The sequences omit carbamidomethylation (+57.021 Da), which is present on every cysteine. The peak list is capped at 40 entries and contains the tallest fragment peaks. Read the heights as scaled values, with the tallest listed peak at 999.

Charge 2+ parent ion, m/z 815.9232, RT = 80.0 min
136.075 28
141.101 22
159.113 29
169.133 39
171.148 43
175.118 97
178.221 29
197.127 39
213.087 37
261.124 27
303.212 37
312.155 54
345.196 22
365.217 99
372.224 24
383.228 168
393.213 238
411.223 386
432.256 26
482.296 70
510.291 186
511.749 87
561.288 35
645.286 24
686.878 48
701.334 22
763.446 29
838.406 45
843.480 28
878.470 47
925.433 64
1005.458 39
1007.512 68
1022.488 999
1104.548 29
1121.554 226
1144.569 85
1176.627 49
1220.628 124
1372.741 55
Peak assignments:
- 136.08: imm(Y)
- 175.12: y1
- 197.13: a2
- 303.21: y2
- 312.16: b3
- 383.23: a4
- 393.21: b4-H2O
- 411.22: b4
- 432.26: y3
- 482.30: a5
- 510.29: b5
- 511.75: y8 2+
- 561.29: y4
- 838.41: y6
- 925.43: y7
- 1005.46: y8-NH3
- 1022.49: y8
- 1104.55: y9-NH3
- 1121.55: y9
- 1220.63: y10
ID: (pyro)-QLSVVVPSYNEEKR 0.99
Modified residues: cyclisation to pyroglutamate on the N-terminus
Formula: C72H115N19O24
Intensity explained: 78%
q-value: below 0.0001
Species: Homo sapiens
Observed mass: 1629.832 Da
Residues the ladder does not order: Q1-S3, Y9-N10

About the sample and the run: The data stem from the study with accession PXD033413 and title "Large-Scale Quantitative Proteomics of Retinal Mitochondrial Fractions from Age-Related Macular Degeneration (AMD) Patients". Species of origin: Homo sapiens. The sample: material: retinal pigment epithelium, organelle-enriched fraction; clinical group: no AMD (Minnesota Grading System stage 1). The sample was digested using trypsin. Acquisition was done on Orbitrap Fusion Lumos.